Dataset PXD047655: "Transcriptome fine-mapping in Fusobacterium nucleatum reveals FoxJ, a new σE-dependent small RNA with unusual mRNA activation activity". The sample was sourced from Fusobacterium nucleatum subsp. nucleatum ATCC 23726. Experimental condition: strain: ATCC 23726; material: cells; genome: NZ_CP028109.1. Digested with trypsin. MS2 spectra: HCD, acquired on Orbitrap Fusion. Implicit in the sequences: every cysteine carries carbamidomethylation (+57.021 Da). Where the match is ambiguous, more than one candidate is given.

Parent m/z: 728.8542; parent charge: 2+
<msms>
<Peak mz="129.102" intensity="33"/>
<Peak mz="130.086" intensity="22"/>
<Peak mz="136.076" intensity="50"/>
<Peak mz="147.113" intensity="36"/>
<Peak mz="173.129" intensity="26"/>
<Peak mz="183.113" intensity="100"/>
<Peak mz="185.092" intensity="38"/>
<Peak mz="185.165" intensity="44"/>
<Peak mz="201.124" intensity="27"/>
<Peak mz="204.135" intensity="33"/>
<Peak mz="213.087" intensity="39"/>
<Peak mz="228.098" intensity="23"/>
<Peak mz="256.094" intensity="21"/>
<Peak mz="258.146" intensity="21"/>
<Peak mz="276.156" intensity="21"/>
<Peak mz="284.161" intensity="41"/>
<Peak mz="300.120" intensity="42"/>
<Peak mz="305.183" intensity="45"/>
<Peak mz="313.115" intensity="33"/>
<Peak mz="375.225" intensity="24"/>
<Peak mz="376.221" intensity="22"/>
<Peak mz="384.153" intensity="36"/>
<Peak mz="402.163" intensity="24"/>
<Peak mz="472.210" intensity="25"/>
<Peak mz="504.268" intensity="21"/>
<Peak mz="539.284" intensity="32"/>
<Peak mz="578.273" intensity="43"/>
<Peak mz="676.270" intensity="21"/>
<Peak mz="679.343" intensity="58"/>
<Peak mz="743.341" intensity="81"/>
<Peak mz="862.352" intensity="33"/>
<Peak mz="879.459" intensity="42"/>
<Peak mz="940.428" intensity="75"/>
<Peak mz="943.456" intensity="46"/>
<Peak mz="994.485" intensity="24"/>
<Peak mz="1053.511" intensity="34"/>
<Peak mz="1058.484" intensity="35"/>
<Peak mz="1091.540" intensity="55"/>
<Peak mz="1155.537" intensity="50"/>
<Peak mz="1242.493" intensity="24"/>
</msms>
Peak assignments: 147.113 = y1 +K | 204.135 = y2 +G | 305.183 = y3 +T | 376.221 = y4 +A | 539.284 = y5 +Y | 743.341 = y7 +GM(ox) | 943.456 = y9 +SI | 1058.484 = y10 +D | 1155.537 = y11 +P | 578.273 = y11++ | 201.124 = b2 +VT | 129.102 = y1-H2O | 130.086 = y1-NH3 | 679.343 = y7-CH4SO | 879.459 = y9-CH4SO | 994.485 = y10-CH4SO | 1091.540 = y11-CH4SO | 183.113 = b2-H2O | 284.161 = b3-H2O | 173.129 = a2 | 185.092 = int(PD-CO) | 213.087 = int(PD) | 258.146 = int(SIG) | 300.120 = int(PDS) | 136.076 = imm Y
Matches:
#1 VTTPDSIGM(ox)YATGK (prob. 99%)
PTMs: oxidation on M9; Calculated monoisotopic mass: 1455.6915 Da; Precursor error: +1.6 ppm; Explained intensity: 69%; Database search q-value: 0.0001; From protein: Autotransporter beta-domain protein (HMPREF0397_1283, D5RDJ8); Residues: 1727-1740; Neutral mass: 1455.694 Da
Likely also present: DGTGALGSYEEVEK, 2+, precursor 727.84. Ions: 276.156 = y2 | 375.225 = y3 | 402.163 = b5 | 504.268 = y4 | 940.428 = y8 | 1053.511 = y9